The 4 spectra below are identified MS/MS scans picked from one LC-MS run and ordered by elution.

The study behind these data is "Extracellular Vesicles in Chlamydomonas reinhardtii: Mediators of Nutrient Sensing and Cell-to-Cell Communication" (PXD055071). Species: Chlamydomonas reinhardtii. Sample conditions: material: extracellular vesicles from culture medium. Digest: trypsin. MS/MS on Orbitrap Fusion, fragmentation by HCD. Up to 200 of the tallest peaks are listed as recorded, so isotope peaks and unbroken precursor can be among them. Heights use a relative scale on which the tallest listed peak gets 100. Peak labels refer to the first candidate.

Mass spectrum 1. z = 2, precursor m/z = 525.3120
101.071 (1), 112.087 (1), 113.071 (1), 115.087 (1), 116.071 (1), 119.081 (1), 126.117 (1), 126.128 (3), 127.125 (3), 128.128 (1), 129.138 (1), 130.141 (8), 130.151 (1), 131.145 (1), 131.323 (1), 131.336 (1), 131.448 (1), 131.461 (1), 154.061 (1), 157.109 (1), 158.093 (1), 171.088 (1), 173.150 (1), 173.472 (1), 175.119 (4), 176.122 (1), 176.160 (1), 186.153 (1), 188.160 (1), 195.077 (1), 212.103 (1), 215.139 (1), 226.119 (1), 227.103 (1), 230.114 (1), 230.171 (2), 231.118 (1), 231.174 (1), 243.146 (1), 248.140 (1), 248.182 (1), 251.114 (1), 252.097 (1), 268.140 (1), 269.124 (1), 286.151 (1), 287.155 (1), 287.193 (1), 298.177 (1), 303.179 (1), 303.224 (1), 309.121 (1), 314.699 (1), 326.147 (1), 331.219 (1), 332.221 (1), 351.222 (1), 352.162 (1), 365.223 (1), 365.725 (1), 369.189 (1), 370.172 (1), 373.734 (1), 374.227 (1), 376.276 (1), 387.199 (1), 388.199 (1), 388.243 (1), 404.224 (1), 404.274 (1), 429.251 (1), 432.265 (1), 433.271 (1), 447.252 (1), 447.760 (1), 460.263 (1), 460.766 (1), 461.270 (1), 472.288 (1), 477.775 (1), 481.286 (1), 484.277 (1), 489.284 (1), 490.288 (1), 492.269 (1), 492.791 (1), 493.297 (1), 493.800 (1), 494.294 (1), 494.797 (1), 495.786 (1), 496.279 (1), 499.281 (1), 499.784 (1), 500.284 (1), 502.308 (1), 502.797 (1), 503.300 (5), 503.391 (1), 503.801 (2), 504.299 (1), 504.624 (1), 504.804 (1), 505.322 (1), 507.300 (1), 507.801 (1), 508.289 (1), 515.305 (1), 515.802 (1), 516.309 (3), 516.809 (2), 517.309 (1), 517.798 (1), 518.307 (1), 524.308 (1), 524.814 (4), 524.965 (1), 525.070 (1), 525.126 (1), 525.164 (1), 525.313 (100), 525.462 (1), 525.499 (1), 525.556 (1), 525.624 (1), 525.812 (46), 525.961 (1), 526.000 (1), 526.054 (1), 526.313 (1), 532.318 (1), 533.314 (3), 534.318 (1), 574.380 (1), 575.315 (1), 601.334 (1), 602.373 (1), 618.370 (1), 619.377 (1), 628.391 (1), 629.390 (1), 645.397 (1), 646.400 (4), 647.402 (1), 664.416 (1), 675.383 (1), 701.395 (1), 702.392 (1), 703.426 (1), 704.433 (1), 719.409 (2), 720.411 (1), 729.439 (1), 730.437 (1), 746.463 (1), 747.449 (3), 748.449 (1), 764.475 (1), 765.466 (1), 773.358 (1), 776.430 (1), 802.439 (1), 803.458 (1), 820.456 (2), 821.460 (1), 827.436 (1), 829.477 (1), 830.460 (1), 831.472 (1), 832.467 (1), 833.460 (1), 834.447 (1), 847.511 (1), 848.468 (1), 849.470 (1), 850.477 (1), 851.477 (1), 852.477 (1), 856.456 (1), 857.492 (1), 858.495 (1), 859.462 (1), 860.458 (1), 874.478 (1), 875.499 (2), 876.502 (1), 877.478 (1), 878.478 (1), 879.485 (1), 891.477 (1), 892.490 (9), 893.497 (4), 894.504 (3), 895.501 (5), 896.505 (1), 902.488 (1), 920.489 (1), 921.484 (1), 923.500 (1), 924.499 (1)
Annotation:
175.119  y1 +R
303.179  y2 +Q
404.224  y3 +T
719.409  y6 +TTL
331.219  b1 +[TMT6plex]-T
432.265  b2 +T
533.314  b3 +T
646.400  b4 +L
747.449  b5 +T
875.499  b6 +Q
157.109  y1-H2O
158.093  y1-NH3
286.151  y2-NH3
387.199  y3-NH3
601.334  y5-NH3
701.395  y6-H2O
515.305  b3-H2O
628.391  b4-H2O
729.439  b5-H2O
857.492  b6-H2O
303.224  a1
404.274  a2
505.322  a3
847.511  a6
516.309  parent-H2O++
525.313  parent++
212.103  int TQ-H2O
215.139  int TL
230.114  int TQ
101.071  Q immonium
112.087  R-NH3 immonium
230.171  cleaved tag
126.117  reporter
126.128  reporter
127.125  reporter
128.128  reporter
129.138  reporter
130.141  reporter
131.145  reporter
176.122  y1 M+1
231.118  int TQ M+1
231.174  cleaved tag M+1
287.155  y2-NH3 M+1
332.221  b1 M+1
388.199  y3-NH3 M+1
433.271  b2 M+1
516.809  parent-H2O++ M+1
517.309  parent-H2O++ M+2
534.318  b3 M+1
629.390  b4-H2O M+1
647.402  b4 M+1
720.411  y6 M+1
730.437  b5-H2O M+1
748.449  b5 M+1
858.495  b6-H2O M+1
876.502  b6 M+1
Suggested sequence: [TMT6plex]-TTTLTQR (99%)
PTMs: a TMT 6/10/11-plex tag on the N-terminus | Theoretical neutral mass: 1048.6080 Da | Stretches of unproven order: none

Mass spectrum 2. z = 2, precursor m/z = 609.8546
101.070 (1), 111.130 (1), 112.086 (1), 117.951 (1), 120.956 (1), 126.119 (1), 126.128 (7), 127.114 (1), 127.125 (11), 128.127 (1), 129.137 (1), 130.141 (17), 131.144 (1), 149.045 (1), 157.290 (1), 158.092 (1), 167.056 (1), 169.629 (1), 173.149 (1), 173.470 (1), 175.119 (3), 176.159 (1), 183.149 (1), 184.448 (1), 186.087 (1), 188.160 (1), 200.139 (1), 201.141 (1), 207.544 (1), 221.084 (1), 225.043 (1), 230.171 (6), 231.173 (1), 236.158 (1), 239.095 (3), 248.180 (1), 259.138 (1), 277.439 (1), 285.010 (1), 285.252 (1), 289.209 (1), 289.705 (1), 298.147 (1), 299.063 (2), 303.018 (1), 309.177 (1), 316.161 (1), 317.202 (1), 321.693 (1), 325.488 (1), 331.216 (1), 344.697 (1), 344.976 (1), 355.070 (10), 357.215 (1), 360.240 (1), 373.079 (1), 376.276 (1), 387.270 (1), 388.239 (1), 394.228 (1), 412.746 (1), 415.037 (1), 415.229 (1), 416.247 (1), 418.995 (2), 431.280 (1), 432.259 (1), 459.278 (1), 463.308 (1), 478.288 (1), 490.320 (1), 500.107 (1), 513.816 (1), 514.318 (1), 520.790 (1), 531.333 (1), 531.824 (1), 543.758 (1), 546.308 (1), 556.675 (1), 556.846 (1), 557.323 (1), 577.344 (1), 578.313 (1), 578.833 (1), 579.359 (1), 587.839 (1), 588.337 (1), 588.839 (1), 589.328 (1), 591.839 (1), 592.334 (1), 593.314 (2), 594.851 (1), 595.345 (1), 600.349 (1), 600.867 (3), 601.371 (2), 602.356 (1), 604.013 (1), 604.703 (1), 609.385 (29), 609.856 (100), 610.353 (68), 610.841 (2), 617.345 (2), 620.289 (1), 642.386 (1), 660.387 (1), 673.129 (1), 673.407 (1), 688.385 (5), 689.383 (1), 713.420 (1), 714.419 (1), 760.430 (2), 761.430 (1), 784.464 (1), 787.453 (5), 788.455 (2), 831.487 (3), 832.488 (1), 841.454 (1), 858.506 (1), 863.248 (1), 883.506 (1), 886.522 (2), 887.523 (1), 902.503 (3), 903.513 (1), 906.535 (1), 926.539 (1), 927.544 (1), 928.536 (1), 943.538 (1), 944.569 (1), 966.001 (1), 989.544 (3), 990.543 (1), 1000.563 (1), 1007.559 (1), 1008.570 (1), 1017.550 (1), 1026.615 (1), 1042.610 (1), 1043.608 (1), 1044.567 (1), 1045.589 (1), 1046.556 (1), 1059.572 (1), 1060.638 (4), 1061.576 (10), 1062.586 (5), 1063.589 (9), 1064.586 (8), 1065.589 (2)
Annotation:
175.119  y1 +R
432.259  y4 +VGT
531.333  y5 +V
602.356  y6 +A
673.407  y7 +A
760.430  y8 +S
902.503  y10 +AA
317.202  b1 +[TMT6plex]-S
388.239  b2 +A
459.278  b3 +A
546.308  b4 +S
617.345  b5 +A
688.385  b6 +A
787.453  b7 +V
886.522  b8 +V
943.538  b9 +G
158.092  y1-NH3
259.138  y2-NH3
316.161  y3-NH3
415.229  y4-NH3
289.209  a1
360.240  a2
431.280  a3
660.387  a6
609.856  parent++
357.215  int VVGT
112.086  R-NH3 immonium
230.171  cleaved tag
126.119  reporter
126.128  reporter
127.125  reporter
128.127  reporter
129.137  reporter
130.141  reporter
131.144  reporter
231.173  cleaved tag M+1
610.353  parent++ M+1
689.383  b6 M+1
761.430  y8 M+1
788.455  b7 M+1
887.523  b8 M+1
903.513  y10 M+1
Suggested sequence: [TMT6plex]-SAASAAVVGTR (99%)
PTMs: a TMT 6/10/11-plex tag on the N-terminus | Theoretical neutral mass: 1217.6931 Da | Stretches of unproven order: none

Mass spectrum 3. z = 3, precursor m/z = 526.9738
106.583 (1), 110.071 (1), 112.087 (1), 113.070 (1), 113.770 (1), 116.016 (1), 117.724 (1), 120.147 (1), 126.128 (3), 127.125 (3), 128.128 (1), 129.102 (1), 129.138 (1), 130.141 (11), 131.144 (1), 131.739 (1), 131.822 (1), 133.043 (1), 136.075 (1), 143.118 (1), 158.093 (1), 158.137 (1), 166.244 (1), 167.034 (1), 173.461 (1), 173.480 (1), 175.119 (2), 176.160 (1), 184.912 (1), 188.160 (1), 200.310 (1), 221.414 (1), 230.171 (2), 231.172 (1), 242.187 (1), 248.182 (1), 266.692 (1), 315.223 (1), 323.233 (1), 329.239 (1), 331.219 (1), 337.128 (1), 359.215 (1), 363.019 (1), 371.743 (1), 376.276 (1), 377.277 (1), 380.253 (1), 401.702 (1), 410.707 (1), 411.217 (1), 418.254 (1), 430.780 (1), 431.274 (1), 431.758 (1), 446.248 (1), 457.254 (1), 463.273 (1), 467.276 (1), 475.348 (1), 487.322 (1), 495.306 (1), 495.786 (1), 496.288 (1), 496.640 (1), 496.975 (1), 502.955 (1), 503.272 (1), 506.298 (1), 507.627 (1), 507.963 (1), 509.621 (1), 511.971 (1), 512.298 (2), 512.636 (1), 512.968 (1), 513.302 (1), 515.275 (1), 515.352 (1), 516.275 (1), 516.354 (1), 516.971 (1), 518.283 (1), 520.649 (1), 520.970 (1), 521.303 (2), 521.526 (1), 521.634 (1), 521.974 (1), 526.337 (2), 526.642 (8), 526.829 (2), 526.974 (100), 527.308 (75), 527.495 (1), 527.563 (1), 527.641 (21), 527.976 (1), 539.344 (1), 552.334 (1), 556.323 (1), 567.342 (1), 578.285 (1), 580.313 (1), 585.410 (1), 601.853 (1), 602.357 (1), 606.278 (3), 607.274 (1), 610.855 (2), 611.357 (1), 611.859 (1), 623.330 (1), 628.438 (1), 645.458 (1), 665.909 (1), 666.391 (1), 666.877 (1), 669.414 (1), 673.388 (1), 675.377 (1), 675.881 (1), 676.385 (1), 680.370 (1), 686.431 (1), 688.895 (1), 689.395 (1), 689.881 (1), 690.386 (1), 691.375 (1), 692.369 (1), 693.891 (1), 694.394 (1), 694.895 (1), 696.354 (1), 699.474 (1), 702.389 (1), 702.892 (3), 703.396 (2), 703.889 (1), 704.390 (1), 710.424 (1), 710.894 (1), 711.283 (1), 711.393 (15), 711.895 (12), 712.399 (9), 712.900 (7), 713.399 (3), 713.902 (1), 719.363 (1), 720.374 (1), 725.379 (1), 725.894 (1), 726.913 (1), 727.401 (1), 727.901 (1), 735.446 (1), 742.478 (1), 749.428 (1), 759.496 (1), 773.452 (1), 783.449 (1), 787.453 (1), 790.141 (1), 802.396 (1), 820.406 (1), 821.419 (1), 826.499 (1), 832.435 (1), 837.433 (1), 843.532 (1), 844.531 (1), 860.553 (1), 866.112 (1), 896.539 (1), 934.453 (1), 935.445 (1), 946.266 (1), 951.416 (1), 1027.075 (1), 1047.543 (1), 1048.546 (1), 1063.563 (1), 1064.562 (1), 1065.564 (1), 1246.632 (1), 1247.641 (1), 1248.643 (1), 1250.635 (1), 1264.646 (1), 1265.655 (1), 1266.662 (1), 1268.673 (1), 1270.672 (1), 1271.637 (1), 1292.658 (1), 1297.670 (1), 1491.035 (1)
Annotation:
175.119  y1 +R
266.692  y2++ +K[TMT6plex]
645.458  y3 +L
323.233  y3++
759.496  y4 +N
380.253  y4++
860.553  y5 +T
430.780  y5++
487.322  y6++ +I
567.342  y7++ +C[Carbamidomethyl]
610.855  y8++ +S
359.215  b1 +[TMT6plex]-E
446.248  b2 +S
606.278  b3 +C[Carbamidomethyl]
719.363  b4 +I
820.406  b5 +T
934.453  b6 +N
1047.543  b7 +L
702.892  b8++ +K[TMT6plex]
158.093  y1-NH3
515.352  y2-NH3
628.438  y3-NH3
742.478  y4-NH3
371.743  y4-NH3++
843.532  y5-NH3
601.853  y8-H2O++
802.396  b5-H2O
693.891  b8-H2O++
694.394  b8-NH3++
331.219  a1
418.254  a2
578.285  a3
520.970  parent-H2O+++
521.303  parent-NH3+++
526.974  parent+++
112.087  R-NH3 immonium
133.043  C(cam) immonium
230.171  cleaved tag
126.128  reporter
127.125  reporter
128.128  reporter
129.138  reporter
130.141  reporter
131.144  reporter
231.172  cleaved tag M+1
516.354  y2-NH3 M+1
521.634  parent-NH3+++ M+1
527.308  parent+++ M+1
527.641  parent+++ M+2
527.976  parent+++ M+3
602.357  y8-H2O++ M+1
611.357  y8++ M+1
611.859  y8++ M+2
694.895  b8-NH3++ M+1
703.396  b8++ M+1
844.531  y5-NH3 M+1
1048.546  b7 M+1
Suggested sequence: [TMT6plex]-ESC[Carbamidomethyl]ITNLK[TMT6plex]R (99%)
PTMs: a TMT 6/10/11-plex tag on the N-terminus, carbamidomethylation on C3 and a TMT 6/10/11-plex tag on K8 | Theoretical neutral mass: 1577.8965 Da | Stretches of unproven order: none

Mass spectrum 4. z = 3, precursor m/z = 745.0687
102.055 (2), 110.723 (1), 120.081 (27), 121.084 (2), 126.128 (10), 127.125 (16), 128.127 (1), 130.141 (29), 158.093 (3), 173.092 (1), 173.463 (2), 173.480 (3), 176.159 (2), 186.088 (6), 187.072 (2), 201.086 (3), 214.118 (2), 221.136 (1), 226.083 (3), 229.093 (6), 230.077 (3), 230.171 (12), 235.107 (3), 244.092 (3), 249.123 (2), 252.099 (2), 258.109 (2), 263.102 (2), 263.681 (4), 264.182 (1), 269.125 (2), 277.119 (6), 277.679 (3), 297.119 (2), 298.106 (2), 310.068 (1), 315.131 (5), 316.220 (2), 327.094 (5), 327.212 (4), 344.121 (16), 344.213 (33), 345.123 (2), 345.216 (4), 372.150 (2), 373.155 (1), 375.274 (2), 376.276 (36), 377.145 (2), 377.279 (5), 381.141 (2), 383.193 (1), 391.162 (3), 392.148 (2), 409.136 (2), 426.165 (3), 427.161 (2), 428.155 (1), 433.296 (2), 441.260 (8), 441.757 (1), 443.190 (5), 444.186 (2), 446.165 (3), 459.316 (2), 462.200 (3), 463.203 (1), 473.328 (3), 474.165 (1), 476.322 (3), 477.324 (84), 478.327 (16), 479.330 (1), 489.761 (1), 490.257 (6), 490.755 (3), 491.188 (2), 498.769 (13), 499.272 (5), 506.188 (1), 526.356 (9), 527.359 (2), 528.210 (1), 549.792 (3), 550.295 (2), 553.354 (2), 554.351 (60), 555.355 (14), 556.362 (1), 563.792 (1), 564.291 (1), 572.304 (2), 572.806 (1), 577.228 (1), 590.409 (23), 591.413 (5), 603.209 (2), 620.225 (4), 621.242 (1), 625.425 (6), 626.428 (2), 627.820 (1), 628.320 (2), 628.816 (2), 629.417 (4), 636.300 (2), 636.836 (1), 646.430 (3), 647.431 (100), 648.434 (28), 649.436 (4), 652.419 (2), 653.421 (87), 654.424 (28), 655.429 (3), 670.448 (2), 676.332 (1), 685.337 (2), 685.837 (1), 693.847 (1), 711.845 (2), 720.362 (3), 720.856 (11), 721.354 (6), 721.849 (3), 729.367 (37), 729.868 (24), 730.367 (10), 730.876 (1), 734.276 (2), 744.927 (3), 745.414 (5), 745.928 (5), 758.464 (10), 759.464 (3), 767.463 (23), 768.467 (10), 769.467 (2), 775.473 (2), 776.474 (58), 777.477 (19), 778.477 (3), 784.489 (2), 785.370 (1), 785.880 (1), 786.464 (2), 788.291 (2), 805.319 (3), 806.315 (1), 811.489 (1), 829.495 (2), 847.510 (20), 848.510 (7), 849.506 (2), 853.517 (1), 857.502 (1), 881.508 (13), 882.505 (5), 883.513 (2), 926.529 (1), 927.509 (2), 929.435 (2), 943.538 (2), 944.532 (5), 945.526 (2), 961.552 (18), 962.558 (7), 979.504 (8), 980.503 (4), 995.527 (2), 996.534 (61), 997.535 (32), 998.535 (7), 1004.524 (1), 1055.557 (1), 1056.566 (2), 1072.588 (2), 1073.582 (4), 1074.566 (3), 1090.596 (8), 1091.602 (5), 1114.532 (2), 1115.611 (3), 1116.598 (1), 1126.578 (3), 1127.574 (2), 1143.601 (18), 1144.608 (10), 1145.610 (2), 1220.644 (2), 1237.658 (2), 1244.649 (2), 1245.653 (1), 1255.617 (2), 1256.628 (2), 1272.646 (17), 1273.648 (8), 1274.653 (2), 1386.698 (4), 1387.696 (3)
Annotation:
376.276  y1 +K[TMT6plex]
477.324  y2 +T
590.409  y3 +L
647.431  y4 +G
776.474  y5 +E
847.510  y6 +A
961.552  y7 +N
1090.596  y8 +E
1237.658  y9 +F
344.213  b1 +[TMT6plex]-N
554.351  b3 +PL
653.421  b4 +V
767.463  b5 +N
881.508  b6 +N
996.534  b7 +D
1143.601  b8 +F
1272.646  b9 +E
1386.698  b10 +N
459.316  y2-H2O
629.417  y4-H2O
758.464  y5-H2O
829.495  y6-H2O
943.538  y7-H2O
944.532  y7-NH3
1072.588  y8-H2O
1220.644  y9-NH3
979.504  b7-NH3
1126.578  b8-NH3
1255.617  b9-NH3
316.220  a1
526.356  a3
625.425  a4
853.517  a6
1115.611  a8
1244.649  a9
158.093  int NA-CO
173.092  int AE-CO
186.088  int NA
187.072  int EG
201.086  int AE
214.118  int VN
226.083  int EN-H2O
229.093  int NN
230.077  int ND
235.107  int DF-CO
244.092  int EN
249.123  int FE-CO
258.109  int AEG
263.102  int DF
277.119  int FE
297.119  int ENA-H2O
315.131  int ENA
344.121  int NND
372.150  int NAEG
377.145  int NDF
391.162  int FEN
392.148  int DFE
443.190  int VNND
462.200  int FENA
491.188  int NNDF
506.188  int NDFE
102.055  E immonium
120.081  F immonium
230.171  cleaved tag
126.128  reporter
127.125  reporter
128.127  reporter
130.141  reporter
121.084  F immonium M+1
345.123  int NND M+1
345.216  b1 M+1
377.279  y1 M+1
463.203  int FENA M+1
478.327  y2 M+1
479.330  y2 M+2
527.359  a3 M+1
555.355  b3 M+1
556.362  b3 M+2
591.413  y3 M+1
626.428  a4 M+1
648.434  y4 M+1
649.436  y4 M+2
654.424  b4 M+1
655.429  b4 M+2
759.464  y5-H2O M+1
768.467  b5 M+1
769.467  b5 M+2
777.477  y5 M+1
778.477  y5 M+2
848.510  y6 M+1
849.506  y6 M+2
882.505  b6 M+1
883.513  b6 M+2
962.558  y7 M+1
980.503  b7-NH3 M+1
997.535  b7 M+1
998.535  b7 M+2
1091.602  y8 M+1
1127.574  b8-NH3 M+1
1144.608  b8 M+1
1145.610  b8 M+2
1245.653  a9 M+1
1256.628  b9-NH3 M+1
1273.648  b9 M+1
1274.653  b9 M+2
1387.696  b10 M+1
Suggested sequence: [TMT6plex]-NPLVNNDFENAEGLTK[TMT6plex] (99%)
PTMs: a TMT 6/10/11-plex tag on the N-terminus and a TMT 6/10/11-plex tag on K16 | Theoretical neutral mass: 2232.1792 Da | Stretches of unproven order: P2-L3